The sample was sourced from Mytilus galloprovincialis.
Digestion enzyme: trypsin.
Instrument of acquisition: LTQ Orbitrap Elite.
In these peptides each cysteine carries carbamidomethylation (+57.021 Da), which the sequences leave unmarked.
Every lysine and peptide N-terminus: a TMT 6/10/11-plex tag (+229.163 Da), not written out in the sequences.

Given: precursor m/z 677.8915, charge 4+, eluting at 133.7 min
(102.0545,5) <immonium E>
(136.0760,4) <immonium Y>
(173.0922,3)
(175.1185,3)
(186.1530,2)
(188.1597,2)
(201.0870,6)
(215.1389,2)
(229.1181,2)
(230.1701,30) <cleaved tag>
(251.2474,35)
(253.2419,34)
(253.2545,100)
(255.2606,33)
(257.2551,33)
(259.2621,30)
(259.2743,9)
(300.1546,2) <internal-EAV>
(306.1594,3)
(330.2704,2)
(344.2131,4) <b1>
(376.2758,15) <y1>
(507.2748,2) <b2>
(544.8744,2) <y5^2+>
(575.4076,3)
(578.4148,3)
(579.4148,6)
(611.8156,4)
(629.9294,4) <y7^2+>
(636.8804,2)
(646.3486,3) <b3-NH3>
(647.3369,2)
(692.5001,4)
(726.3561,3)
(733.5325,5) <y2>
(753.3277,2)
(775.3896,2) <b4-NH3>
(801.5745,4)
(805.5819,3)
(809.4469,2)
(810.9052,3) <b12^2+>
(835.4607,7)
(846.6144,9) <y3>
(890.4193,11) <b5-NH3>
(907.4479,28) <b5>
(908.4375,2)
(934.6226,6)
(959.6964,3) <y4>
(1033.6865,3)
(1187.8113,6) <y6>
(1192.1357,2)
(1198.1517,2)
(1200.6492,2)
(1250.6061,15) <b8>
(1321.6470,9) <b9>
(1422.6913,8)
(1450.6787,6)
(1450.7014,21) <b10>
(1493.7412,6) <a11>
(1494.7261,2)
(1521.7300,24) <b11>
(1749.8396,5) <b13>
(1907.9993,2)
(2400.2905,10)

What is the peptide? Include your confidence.
- NYREDITEAEAVELLKK	confident, 99%

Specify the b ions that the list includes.
b1, b2, b5, b8, b9, b10, b11, b12 and b13.

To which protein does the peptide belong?
Proteasome subunit beta (MGAL_10B071292, A0A8B6CKU0), residues 156 to 172.

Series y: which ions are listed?
y1, y2, y3, y4, y5, y6 and y7.

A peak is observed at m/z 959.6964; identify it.
Identity of m/z 959.6964: y4 - the last 4 residues (LLKK), charge 1+.